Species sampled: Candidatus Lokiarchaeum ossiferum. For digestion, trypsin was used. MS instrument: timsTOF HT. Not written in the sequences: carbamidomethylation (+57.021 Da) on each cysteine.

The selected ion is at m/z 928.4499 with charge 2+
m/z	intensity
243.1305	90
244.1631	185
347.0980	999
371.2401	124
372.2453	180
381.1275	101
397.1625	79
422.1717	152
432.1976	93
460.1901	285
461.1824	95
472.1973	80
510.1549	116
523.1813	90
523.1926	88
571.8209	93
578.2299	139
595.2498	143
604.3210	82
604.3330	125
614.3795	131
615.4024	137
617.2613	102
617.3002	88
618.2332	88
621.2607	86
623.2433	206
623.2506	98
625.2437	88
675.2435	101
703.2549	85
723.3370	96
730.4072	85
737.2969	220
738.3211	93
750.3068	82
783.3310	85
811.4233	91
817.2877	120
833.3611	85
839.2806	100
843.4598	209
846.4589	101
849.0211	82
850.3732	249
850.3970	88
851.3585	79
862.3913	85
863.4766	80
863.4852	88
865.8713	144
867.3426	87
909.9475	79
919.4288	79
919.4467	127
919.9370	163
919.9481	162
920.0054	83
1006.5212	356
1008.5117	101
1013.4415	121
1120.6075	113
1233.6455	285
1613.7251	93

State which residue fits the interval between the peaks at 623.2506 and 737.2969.
It works out to 114.0463, which fits asparagine (N) (residue mass 114.0429).

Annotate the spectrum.
244.1631 → y2+
614.3795 → y5+
843.4598 → y7+
1006.5212 → y8+
1233.6455 → y10+
347.0980 → b3+
460.1901 → b4+
623.2506 → b5+
737.2969 → b6+
850.3732 → b7+
1013.4415 → b8+
811.4233 → y13-NH3++
833.3611 → b7-NH3+
919.4467 → parent-H2O++
919.9370 → parent-NH3++
919.9481 → parent-H2O++ isotope

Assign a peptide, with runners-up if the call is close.
CGEIYNIYNDELKPK
Assignment confidence: very strong
Other candidates: -

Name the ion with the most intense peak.
m/z: 347.0980 | Ion: b3+ | Description: the first 3 residues (CGE), charge 1+